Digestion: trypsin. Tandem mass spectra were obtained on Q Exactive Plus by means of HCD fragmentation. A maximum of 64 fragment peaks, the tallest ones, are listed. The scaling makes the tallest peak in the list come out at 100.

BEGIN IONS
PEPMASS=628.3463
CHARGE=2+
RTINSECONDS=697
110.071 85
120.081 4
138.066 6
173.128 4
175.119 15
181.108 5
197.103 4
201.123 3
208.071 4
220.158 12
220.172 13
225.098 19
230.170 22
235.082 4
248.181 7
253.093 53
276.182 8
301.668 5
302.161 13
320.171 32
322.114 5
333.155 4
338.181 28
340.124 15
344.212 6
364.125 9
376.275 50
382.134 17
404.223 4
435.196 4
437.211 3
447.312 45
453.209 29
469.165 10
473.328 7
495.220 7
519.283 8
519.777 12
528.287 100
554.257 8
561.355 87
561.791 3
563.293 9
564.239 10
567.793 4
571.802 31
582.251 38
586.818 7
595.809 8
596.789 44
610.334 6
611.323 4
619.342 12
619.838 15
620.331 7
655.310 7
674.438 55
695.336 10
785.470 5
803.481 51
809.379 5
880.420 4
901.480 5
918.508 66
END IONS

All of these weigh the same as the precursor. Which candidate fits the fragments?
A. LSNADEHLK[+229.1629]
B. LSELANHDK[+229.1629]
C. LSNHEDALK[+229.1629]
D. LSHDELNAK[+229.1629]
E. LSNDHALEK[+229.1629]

Which one? D, LSHDELNAK[+229.1629].

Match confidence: 99%
Matched peaks:
528.29,y7++
561.36,y3+
110.07,H immonium
918.51,y6+
674.44,y4+
253.09,internal-HD
803.48,y5+
376.28,y1+
447.31,y2+
582.25,b5+
320.17,b3-H2O+
571.80,y8++
453.21,b4+
338.18,b3+
230.17,cleaved tag
225.10,internal-SH
382.13,internal-HDE
340.12,internal-SHD
619.84,precursor-NH3++
619.34,precursor-H2O++
519.78,y7-NH3++
469.17,internal-SHDE
564.24,b5-H2O+
695.34,b6+
364.13,internal-HDE-H2O
563.29,y8-NH3++
554.26,a5+
519.28,y7-H2O++
495.22,internal-HDEL
809.38,b7+
901.48,y6-NH3+
322.11,internal-SHD-H2O
785.47,y5-H2O+
880.42,b8+
197.10,internal-SH-CO
173.13,a2+
435.20,b4-H2O+
201.12,b2+